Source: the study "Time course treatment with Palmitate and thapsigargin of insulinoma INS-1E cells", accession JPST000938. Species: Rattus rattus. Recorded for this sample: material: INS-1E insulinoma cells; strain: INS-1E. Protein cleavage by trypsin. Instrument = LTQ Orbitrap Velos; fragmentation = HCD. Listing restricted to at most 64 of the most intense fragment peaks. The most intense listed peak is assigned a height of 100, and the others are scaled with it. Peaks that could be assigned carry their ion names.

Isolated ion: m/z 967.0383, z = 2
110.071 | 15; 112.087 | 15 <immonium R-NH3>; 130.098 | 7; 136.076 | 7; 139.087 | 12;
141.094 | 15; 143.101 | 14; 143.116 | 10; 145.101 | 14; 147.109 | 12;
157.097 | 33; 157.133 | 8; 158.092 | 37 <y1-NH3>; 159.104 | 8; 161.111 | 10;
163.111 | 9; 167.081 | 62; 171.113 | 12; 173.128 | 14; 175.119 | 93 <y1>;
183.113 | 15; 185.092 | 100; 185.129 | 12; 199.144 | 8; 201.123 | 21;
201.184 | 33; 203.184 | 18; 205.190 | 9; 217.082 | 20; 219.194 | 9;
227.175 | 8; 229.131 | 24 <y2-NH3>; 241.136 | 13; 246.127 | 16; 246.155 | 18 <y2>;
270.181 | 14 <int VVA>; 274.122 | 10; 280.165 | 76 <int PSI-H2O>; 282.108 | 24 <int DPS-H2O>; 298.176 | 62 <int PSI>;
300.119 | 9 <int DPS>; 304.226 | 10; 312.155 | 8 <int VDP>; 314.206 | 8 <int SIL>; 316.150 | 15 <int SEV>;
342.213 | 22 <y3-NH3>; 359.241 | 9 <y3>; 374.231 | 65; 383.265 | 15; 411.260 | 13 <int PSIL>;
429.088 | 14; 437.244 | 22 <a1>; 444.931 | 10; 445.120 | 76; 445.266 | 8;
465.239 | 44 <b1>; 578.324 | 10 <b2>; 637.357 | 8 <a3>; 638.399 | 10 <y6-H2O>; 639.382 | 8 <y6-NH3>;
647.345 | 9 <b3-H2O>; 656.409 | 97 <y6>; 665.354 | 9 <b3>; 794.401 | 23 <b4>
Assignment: [iTRAQ8plex]-C[Carbamidomethyl]LSEVVAVDPSILAR
Match probability: 0.99
PTMs: an iTRAQ 8-plex tag on the N-terminus and carbamidomethylation on C1
Elemental formula: C77[13C]7H145N22[15N]O26S
Theoretical neutral mass: 1932.0657 Da
Mass error: -1.9 ppm
Source protein: Nipped-B protein (Nipbl, A0A0G2K0J4)
Position in protein: 1789-1803
Observed mass: 1932.062 Da
Order taken from the database: V5-D9, P10-I12